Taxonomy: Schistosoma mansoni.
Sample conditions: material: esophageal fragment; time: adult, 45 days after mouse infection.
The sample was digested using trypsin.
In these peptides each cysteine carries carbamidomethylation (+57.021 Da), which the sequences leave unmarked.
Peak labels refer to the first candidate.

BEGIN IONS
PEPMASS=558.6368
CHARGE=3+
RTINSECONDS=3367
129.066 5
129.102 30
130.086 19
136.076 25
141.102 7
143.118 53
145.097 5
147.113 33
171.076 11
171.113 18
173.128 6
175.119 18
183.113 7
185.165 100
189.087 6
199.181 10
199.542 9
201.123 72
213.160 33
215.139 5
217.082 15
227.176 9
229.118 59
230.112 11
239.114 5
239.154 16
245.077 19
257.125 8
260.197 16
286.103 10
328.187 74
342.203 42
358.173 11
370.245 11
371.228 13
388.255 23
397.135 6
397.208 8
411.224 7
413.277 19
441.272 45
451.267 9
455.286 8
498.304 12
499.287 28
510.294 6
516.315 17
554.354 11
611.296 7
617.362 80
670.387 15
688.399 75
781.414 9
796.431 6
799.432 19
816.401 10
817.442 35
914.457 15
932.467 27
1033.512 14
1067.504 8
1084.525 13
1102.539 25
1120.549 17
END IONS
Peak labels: 147.113 (y1 +K); 260.197 (y2 +L); 388.255 (y3 +Q); 516.315 (y4 +Q); 617.362 (y5 +T); 688.399 (y6 +A); 817.442 (y7 +E); 932.467 (y8 +D); 1033.512 (y9 +T); 1120.549 (y10 +S); 213.160 (b2 +VI); 328.187 (b3 +D); 441.272 (b4 +L); 554.354 (b5 +L); 129.102 (y1-H2O); 130.086 (y1-NH3); 370.245 (y3-H2O); 371.228 (y3-NH3); 498.304 (y4-H2O); 499.287 (y4-NH3); 670.387 (y6-H2O); 799.432 (y7-H2O); 914.457 (y8-H2O); 1102.539 (y10-H2O); 185.165 (a2); 413.277 (a4); 171.076 (internal-ST-H2O); 173.128 (internal-LS-CO); 183.113 (internal-LS-H2O); 189.087 (internal-ST); 199.181 (internal-LL-CO); 201.123 (internal-LS); 217.082 (internal-TD); 227.176 (internal-LL); 229.118 (internal-ID); 230.112 (internal-TQ); 245.077 (internal-DE); 257.125 (internal-QQ); 342.203 (internal-IDL); 358.173 (internal-TQQ); 455.286 (internal-IDLL)
Shortlist: {"VIDLLSTDEATQQLK": "99%"}
Calculated mass: 1672.8883 Da
Bond coverage: 13 of 14
Precursor neutral mass: 1672.889 Da
Residues the ladder does not order: V1-I2